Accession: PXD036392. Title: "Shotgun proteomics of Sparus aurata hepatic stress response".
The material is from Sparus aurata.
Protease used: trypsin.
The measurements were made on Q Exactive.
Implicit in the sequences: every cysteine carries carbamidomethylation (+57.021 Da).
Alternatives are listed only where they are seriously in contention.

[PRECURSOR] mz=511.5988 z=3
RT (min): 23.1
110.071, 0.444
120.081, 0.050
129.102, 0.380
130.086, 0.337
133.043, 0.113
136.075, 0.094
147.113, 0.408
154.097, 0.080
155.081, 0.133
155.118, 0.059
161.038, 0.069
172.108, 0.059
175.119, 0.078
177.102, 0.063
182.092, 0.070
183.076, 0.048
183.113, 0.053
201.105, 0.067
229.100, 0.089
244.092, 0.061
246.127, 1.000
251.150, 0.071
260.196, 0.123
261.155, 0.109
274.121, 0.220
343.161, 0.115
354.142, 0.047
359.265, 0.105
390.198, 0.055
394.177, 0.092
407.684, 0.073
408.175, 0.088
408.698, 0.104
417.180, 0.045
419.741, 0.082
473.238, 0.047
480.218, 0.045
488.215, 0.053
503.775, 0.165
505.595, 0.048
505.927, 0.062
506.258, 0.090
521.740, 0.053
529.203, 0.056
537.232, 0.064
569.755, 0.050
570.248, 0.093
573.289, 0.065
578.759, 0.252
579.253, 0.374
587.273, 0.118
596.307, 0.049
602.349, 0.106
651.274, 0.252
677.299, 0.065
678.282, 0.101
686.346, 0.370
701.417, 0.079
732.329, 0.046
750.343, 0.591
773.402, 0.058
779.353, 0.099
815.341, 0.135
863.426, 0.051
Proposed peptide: QAAAHTDHVQDVLK
Posterior probability: 0.99
Modifications: none
Calculated mass: 1531.7743 Da
Error: +0.2 ppm
Explained intensity: 44%
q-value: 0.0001
Source protein: MICOS complex subunit MIC60 (IMMT, A0A671VUM2)
Residues: 489-502
Species: Sparus aurata
Peak identities: 110.07 [Imm-H] | 147.11 [y1] | 129.10 [y1-H2O] | 579.25 [b11-NH3++] | 130.09 [y1-NH3] | 578.76 [b11-H2O++] | 815.34 [b8-NH3] | 260.20 [y2] | 343.16 [VQD internal] | 602.35 [y5] | 359.27 [y3] | 678.28 [b7-NH3] | 506.26 [p-NH3+++ iso1] | 408.18 [b8-NH3++] | 419.74 [y7++] | 701.42 [y6] | 407.68 [b8-H2O++] | 182.09 [b2-H2O] | 677.30 [b7-H2O] | 505.93 [p-NH3+++] | 172.11 [a2] | 521.74 [b10-NH3++] | 596.31 [y10++] | 183.08 [b2-NH3] | 505.60 [p-H2O+++] | 354.14 [HTD internal] | 480.22 [DHVQ internal]
Further peaks fit a co-eluting peptide: CIVNM(+15.99)EGGK [z=2] - 261.16 [y3] | 274.12 [b2] | 390.20 [y4] | 537.23 [y5] | 651.27 [y6] | 750.34 [y7] | 863.43 [y8]